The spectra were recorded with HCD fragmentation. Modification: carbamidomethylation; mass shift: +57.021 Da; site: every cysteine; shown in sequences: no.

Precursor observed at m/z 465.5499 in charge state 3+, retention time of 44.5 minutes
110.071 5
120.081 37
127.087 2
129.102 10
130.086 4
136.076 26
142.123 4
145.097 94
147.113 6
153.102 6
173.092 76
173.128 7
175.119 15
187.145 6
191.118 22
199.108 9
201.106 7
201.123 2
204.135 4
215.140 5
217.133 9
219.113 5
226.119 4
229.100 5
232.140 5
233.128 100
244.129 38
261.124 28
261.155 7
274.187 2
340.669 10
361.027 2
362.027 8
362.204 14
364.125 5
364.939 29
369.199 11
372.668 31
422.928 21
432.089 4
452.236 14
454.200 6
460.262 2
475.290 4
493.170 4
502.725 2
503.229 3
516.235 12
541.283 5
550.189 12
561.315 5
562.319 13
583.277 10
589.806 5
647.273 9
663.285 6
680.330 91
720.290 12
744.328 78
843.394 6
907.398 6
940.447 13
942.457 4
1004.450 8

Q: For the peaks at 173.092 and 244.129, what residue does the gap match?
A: The step is 71.037; alanine (A) has residue mass 71.037 and matches it.

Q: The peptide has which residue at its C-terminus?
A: R = arginine.

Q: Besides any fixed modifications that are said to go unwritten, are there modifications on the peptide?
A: Yes, the following: oxidation on M9.

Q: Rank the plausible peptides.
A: TAAFPYPMM[Oxidation]HGR (98%)

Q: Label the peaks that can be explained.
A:
110.071,immonium H
120.081,immonium F
136.076,immonium Y
145.097,a2
173.092,b2
175.119,y1
191.118,int. AF-28
201.106,int. PM-28
219.113,int. AF
226.119,b3-18
229.100,int. PM
232.140,y2
233.128,int. PY-28
244.129,b3
261.124,int. PY
340.669,y6-64^2+
369.199,y3
372.668,y6^2+
452.236,y4-64
454.200,y7^2+
502.725,y8^2+
516.235,y4
583.277,y5-64
647.273,y5
680.330,y6-64
744.328,y6
843.394,y7-64
907.398,y7
940.447,y8-64
1004.450,y8

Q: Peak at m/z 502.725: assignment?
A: The signal at m/z 502.725 is annotated y8^2+: the last 8 residues (PYPMMHGR), charge 2+.

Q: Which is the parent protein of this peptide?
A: UPF0461 protein C5orf24 (C5orf24, Q7Z6I8), residues 160 to 171.